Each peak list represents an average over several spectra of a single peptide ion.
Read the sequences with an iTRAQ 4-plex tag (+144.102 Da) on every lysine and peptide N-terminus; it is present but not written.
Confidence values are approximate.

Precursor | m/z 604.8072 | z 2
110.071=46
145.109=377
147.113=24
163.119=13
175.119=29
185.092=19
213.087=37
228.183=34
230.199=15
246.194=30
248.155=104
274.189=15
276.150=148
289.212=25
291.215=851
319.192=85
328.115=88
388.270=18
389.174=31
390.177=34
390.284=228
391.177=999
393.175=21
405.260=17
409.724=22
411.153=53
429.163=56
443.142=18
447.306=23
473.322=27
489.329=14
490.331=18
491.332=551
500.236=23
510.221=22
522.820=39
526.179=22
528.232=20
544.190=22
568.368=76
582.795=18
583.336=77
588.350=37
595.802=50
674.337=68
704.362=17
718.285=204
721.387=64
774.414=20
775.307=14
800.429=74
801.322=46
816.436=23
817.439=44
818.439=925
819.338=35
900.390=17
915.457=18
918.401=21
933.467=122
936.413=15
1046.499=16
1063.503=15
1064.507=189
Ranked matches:
* MDPDDTVK, very strong
Elemental formula: C45[13C]6H85N11[15N]2O18S
Calculated monoisotopic mass: 1207.5998 Da
Residues whose order the peaks leave open: none
Matched peaks: 145.109 = intact tag, 185.092 = int. DP-CO, 213.087 = int. DP, 248.155 = a1, 274.189 = y1-NH3, 276.150 = b1, 291.215 = y1, 328.115 = int. DPD, 390.284 = y2, 391.177 = b2, 409.724 = y6++, 429.163 = int. PDDT, 443.142 = int. DPDD, 473.322 = y3-H2O, 491.332 = y3, 528.232 = int. PDDTV, 588.350 = y4-H2O, 595.802 = precursor-H2O++, 704.362 = y5-NH3, 718.285 = b5, 721.387 = y5, 800.429 = y6-H2O, 801.322 = b6-H2O, 818.439 = y6, 819.338 = b6, 900.390 = b7-H2O, 915.457 = y7-H2O, 918.401 = b7, 933.467 = y7

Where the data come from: The sample was prepared from Plasmodium falciparum. Fragmented using HCD.